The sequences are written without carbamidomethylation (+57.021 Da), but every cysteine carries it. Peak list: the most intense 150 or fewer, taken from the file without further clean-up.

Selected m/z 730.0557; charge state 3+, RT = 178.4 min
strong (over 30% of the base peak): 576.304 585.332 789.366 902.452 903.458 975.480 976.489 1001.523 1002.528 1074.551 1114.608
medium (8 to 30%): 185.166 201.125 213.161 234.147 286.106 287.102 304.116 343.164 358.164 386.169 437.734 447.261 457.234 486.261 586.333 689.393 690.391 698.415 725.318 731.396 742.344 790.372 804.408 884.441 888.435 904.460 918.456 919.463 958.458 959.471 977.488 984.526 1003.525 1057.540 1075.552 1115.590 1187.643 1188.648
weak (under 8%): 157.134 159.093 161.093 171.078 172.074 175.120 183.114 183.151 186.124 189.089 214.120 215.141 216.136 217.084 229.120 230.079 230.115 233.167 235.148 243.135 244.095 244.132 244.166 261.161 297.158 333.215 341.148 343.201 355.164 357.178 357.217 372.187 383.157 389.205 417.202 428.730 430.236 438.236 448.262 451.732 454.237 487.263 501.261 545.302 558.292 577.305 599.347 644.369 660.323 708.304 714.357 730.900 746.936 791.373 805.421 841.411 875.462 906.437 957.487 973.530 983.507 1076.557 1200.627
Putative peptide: STDIKDEIVLVGNDIENVSK 0.90
Modifications: none
Chemical formula: C93H158N24O36
Mass error: +8.3 ppm
Share of listed intensity explained: 81%
Bond coverage: 17 of 19
Measured neutral mass: 2187.145 Da
Stretches of unproven order: S1-T2, S19-K20
Annotation:
m/z 161.09: a2
m/z 171.08: b2-H2O
m/z 172.07: int GN
m/z 185.17: int IV-CO
m/z 186.12: int NV-CO
m/z 189.09: b2
m/z 201.13: int DI-CO
m/z 213.16: int IV
m/z 214.12: int NV
m/z 215.14: int EI-CO
m/z 216.14: y2-H2O
m/z 217.08: int TD
m/z 229.12: int DI
m/z 230.08: int ND
m/z 234.15: y2
m/z 235.15: y2+i
m/z 243.14: int EI
m/z 244.10: int EN
m/z 244.13: int KD
m/z 286.11: b3-H2O
m/z 287.10: int GND
m/z 304.12: b3
m/z 333.22: y3
m/z 343.16: int NDI
m/z 357.18: int IEN
m/z 357.22: int DIK
m/z 358.16: int DEI
m/z 386.17: int VGND
m/z 389.21: a4
m/z 417.20: b4
m/z 430.24: y4-NH3
m/z 447.26: y4
m/z 448.26: y4+i
m/z 451.73: b8²⁺
m/z 457.23: int DEIV
m/z 486.26: int IKDE
m/z 487.26: int IKDE+i
m/z 501.26: b9²⁺
m/z 545.30: b5
m/z 558.29: y5-H2O
m/z 576.30: y5
m/z 577.31: y5+i
m/z 660.32: b6
m/z 689.39: y6
m/z 690.39: y6+i
m/z 789.37: b7
m/z 790.37: b7+i
m/z 791.37: b7+2i
m/z 804.41: y7
m/z 884.44: b8-H2O
m/z 902.45: b8
m/z 903.46: b8+i
m/z 904.46: b8+2i
m/z 918.46: y8
m/z 919.46: y8+i
m/z 957.49: y9-H2O
m/z 958.46: y9-NH3
m/z 973.53: a9
m/z 975.48: y9
m/z 976.49: y9+i
m/z 977.49: y9+2i
m/z 983.51: b9-H2O
m/z 1001.52: b9
m/z 1002.53: b9+i
m/z 1003.53: b9+2i
m/z 1057.54: y10-NH3
m/z 1074.55: y10
m/z 1075.55: y10+i
m/z 1076.56: y10+2i
m/z 1114.61: b10
m/z 1187.64: y11
m/z 1188.65: y11+i

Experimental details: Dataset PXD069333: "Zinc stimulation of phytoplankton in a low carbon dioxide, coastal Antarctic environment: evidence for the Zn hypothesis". Conditions of this sample: organism: marine phytoplankton community (marine metagenome); material: seawater particulate biomass on GFF filter; setting: coastal Antarctic surface ocean, shipboard incubation; treatment: iron + zinc. The proteins had been digested by trypsin. Instrument | Orbitrap Fusion.